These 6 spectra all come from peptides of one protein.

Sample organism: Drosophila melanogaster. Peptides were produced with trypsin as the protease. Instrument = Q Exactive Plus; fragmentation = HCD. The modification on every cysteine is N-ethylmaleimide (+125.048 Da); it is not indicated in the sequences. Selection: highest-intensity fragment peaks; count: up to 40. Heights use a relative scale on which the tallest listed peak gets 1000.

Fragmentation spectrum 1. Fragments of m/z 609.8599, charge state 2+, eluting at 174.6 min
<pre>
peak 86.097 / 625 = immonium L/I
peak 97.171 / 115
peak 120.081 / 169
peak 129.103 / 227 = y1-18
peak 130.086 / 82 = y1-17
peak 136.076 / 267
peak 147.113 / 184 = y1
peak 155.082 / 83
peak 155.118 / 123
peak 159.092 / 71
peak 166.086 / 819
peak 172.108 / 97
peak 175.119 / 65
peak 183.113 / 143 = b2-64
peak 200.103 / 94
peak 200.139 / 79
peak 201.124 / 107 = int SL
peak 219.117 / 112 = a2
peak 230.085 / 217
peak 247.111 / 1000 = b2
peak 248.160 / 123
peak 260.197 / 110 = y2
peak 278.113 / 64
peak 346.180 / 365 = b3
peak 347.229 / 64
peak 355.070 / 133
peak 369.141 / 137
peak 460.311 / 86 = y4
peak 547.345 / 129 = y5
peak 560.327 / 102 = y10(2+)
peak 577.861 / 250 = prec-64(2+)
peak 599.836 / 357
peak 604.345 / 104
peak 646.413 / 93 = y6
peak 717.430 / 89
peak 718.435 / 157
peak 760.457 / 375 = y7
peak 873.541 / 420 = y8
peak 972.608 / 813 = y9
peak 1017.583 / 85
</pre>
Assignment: VM(ox)VLNVSSLLK 0.99

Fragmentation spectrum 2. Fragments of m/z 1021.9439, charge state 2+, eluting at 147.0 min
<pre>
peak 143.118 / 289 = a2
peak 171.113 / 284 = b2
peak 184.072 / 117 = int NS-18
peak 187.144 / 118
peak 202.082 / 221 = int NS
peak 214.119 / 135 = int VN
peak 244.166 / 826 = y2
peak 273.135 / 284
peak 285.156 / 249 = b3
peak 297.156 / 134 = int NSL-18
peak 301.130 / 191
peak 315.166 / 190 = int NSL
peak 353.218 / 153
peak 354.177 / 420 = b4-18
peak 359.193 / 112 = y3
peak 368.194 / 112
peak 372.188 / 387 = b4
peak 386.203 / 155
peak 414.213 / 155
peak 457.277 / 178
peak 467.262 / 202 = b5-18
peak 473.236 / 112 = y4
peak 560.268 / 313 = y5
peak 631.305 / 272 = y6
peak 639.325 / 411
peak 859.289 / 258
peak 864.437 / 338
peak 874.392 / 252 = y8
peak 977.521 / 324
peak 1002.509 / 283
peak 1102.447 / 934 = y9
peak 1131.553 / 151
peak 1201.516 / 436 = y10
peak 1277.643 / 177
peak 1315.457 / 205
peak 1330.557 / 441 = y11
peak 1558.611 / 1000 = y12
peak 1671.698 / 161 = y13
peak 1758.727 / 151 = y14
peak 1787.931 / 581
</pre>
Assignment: AVNSLCEVCNEASNDPK 0.99

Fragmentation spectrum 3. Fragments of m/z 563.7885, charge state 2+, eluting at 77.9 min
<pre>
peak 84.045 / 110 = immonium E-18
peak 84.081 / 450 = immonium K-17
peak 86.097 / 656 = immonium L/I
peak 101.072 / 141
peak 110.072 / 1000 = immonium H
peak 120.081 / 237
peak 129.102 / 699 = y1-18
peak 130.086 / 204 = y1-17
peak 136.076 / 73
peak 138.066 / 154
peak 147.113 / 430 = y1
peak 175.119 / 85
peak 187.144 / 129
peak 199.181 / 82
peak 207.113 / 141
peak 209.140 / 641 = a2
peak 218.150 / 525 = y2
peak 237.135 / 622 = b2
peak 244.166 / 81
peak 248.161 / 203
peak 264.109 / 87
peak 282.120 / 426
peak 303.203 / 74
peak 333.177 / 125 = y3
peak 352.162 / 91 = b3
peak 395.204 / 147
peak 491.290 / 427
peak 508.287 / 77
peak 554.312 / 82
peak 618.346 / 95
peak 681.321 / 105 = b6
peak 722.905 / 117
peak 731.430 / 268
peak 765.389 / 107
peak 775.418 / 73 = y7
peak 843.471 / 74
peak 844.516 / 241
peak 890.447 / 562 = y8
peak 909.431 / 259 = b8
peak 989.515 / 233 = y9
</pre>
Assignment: HVDLSEIDAK 0.99

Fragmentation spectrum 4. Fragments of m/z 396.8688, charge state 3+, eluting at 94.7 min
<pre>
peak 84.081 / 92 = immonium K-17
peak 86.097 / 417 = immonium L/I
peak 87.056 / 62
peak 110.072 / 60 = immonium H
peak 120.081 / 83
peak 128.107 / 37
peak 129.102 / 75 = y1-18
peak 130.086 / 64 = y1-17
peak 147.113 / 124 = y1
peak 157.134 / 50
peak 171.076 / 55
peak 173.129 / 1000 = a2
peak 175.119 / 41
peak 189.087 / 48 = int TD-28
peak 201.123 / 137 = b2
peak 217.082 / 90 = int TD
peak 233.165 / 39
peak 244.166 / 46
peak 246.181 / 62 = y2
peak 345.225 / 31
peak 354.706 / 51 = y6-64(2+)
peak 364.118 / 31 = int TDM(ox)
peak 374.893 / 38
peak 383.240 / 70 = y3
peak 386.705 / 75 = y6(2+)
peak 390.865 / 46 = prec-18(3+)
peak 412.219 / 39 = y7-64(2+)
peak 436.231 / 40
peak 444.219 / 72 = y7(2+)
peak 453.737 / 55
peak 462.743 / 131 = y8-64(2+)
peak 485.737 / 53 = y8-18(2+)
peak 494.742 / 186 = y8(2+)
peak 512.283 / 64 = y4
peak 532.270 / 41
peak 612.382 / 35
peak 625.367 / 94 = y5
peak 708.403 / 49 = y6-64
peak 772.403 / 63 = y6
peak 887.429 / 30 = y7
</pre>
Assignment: SLTDM(ox)LEHVK 0.99

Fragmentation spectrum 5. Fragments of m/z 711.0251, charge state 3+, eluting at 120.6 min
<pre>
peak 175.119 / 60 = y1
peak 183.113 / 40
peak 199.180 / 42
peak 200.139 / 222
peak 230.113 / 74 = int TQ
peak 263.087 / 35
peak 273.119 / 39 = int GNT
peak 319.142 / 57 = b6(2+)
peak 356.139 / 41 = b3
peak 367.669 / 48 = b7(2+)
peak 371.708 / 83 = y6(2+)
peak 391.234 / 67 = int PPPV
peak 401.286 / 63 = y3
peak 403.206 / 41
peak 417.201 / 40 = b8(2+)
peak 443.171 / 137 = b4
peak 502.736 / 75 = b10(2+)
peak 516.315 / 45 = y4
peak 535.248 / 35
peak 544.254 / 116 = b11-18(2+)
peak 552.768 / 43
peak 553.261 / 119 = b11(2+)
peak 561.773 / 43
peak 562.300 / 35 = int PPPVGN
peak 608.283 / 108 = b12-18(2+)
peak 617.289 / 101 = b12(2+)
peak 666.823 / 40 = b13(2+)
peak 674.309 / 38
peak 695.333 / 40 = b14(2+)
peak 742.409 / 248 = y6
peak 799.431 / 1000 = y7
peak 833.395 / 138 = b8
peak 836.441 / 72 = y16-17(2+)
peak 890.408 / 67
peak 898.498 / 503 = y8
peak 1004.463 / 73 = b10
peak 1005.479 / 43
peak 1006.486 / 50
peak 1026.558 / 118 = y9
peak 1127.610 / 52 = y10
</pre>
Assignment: AM(ox)HSPPPVGNTQVGPEDLIR 0.99

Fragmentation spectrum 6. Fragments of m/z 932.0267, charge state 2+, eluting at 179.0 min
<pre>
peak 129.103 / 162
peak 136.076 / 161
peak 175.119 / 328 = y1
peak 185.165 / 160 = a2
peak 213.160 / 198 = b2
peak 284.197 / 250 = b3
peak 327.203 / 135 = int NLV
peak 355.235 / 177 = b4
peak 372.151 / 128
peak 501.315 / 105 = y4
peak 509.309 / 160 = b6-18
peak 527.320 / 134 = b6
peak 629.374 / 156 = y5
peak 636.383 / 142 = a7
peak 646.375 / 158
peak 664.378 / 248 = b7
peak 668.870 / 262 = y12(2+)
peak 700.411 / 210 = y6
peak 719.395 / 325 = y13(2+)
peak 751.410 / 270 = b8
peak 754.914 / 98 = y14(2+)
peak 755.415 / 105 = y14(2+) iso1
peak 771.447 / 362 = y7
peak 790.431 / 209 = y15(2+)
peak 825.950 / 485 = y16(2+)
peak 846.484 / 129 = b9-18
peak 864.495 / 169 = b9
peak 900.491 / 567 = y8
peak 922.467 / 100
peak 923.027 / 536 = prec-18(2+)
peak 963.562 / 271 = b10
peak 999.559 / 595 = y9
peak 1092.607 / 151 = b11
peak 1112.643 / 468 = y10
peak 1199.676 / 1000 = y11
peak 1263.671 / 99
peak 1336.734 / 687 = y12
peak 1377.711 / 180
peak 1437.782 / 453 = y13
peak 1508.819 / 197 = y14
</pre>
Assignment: LVAAATHSLVEAAQNLVR 0.99

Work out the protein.
Rhea, isoform B (rhea, Q9VSL8).